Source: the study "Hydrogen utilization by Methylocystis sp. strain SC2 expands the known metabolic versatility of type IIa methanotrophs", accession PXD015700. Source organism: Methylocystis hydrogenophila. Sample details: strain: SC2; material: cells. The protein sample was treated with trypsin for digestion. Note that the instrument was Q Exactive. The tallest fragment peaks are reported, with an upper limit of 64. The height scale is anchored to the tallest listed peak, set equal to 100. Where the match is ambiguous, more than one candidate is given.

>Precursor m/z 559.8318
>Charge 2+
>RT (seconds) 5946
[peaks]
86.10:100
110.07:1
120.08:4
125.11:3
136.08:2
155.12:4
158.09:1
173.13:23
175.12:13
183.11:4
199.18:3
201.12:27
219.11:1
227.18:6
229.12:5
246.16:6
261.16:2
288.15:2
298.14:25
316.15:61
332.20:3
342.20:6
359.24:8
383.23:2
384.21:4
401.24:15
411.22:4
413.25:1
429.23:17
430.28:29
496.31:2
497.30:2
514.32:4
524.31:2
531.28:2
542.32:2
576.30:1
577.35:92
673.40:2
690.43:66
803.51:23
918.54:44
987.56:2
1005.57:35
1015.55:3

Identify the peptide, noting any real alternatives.
  LSDLLFALAR (high)

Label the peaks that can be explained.
86.10: imm(L/I); 577.35: y5+; 690.43: y6+; 316.15: b3+; 918.54: y8+; 1005.57: y9+; 430.28: y4+; 201.12: b2+; 298.14: b3-H2O+; 803.51: y7+; 173.13: a2+; 429.23: b4+; 401.24: a4+; 175.12: y1+; 359.24: y3+; 227.18: int. LL; 342.20: int. DLL; 246.16: y2+; 120.08: imm(F); 514.32: a5+; 183.11: b2-H2O+; 411.22: b4-H2O+; 332.20: int. LFA; 199.18: int. LL-CO; 542.32: b5+; 987.56: y9-H2O+; 261.16: int. LF; 673.40: y6-NH3+; 288.15: a3+; 524.31: b5-H2O+; 219.11: int. FA; 158.09: y1-NH3+; 413.25: y4-NH3+

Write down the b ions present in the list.
b2, b3, b4 and b5.

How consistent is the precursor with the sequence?
Expected m/z 559.8320; deviation -0.4 ppm.

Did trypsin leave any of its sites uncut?
No, none.